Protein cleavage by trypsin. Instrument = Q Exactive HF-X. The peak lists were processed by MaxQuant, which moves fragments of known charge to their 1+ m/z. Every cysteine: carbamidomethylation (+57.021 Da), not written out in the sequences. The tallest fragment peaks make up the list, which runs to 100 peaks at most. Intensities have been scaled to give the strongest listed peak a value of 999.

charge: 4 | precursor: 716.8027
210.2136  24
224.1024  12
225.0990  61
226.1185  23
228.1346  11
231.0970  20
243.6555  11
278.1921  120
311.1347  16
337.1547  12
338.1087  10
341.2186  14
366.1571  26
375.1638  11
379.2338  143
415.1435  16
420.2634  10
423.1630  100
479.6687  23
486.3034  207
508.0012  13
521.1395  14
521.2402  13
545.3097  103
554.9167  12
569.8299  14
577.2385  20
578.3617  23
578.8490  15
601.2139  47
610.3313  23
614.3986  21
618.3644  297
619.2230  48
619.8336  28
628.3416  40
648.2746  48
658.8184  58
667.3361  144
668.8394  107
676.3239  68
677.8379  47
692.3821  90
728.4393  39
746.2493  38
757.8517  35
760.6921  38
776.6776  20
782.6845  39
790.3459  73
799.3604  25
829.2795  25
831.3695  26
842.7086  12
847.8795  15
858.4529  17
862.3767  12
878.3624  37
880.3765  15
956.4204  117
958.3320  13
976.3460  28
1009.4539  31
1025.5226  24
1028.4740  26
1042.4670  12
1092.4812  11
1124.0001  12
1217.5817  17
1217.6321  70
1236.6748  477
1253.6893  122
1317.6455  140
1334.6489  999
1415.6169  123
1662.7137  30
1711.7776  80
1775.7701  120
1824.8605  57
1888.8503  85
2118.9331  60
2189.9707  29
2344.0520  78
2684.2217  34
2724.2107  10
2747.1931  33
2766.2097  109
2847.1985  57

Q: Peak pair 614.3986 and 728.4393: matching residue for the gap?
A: The gap amounts to 114.0407; the matching residue is asparagine (N) at residue mass 114.0429.

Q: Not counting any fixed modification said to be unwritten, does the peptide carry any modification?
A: Yes, as follows: phosphorylation on S4 and oxidation on M12.

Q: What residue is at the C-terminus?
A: It is arginine (R).

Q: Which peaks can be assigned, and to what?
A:
225.10,b2
226.12,int(PGA)
243.66,y4++
338.11,b6++
375.16,b8-H3PO4++
415.14,b8-H2O++
423.16,b4-H3PO4
479.67,b9-H2O++
486.30,y4
521.14,b4
577.24,b6-H3PO4
614.40,y5
648.27,b7-H3PO4
668.84,y11-H2O++
677.84,y11++
728.44,y6
746.25,b7
757.85,y12++
829.28,b8-H2O
831.37,y13++
878.36,b9-H3PO4
958.33,b9-H2O
976.35,b9
1009.45,y16++
1124.00,y19++
1711.78,y14-CH4SO
1775.77,y14
1824.86,y15-CH4SO
1888.85,y15
2118.93,y17
2189.97,y18
2344.05,y20

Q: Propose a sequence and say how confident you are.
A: HSES(ph)PGATELNM(ox)CHSNCQNKPTLR - 95%

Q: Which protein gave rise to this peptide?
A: Mis18-binding protein 1 (MIS18BP1, Q6P0N0), residues 538 to 561.

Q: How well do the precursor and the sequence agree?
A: Calc. m/z 716.8032, error -0.7 ppm.